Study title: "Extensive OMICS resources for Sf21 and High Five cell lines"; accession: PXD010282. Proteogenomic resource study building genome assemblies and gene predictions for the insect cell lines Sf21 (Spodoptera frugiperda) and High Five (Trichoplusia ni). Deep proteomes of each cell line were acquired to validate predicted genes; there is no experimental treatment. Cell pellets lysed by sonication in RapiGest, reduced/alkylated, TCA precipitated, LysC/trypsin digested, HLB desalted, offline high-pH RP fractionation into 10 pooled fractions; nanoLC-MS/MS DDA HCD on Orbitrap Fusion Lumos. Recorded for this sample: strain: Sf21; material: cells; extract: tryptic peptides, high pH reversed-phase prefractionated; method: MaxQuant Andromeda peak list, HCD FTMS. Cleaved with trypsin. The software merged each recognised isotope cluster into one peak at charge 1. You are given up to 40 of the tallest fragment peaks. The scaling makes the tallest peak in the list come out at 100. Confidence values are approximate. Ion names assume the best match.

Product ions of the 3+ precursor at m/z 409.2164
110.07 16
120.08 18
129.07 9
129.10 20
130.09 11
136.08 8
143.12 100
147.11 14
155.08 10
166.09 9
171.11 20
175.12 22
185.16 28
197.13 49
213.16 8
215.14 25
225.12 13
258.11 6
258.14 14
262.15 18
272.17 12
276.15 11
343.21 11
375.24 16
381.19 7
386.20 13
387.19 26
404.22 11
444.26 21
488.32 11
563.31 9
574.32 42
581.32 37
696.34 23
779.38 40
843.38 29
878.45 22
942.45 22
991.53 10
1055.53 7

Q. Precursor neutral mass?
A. Applying (m/z − 1.00728) × 3 yields 1224.627 Da.

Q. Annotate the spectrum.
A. 175.12 y(1) +R, 272.17 y(2) +P, 343.21 y(3) +A, 444.26 y(4) +T, 581.32 y(5) +H, 696.34 y(6) +D, 843.38 y(7) +M(+15.99), 942.45 y(8) +V, 1055.53 y(9) +L, 171.11 b(2) +GL, 563.31 y(5)-H2O, 779.38 y(7)-CH4SO, 878.45 y(8)-CH4SO, 991.53 y(9)-CH4SO, 143.12 a(2), 185.16 LV-CO internal, 213.16 LV internal, 110.07 immonium H

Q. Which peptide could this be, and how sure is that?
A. GLLVM(+15.99)DHTAPR (confidence 99%)

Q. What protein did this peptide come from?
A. protein-serine/threonine phosphatase (LOC118281849, A0A9R0DL09, Spodoptera frugiperda), residues 94 to 104; it is shared, with other genes numbering 1.

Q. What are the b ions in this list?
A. b2.

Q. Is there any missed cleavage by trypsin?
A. No.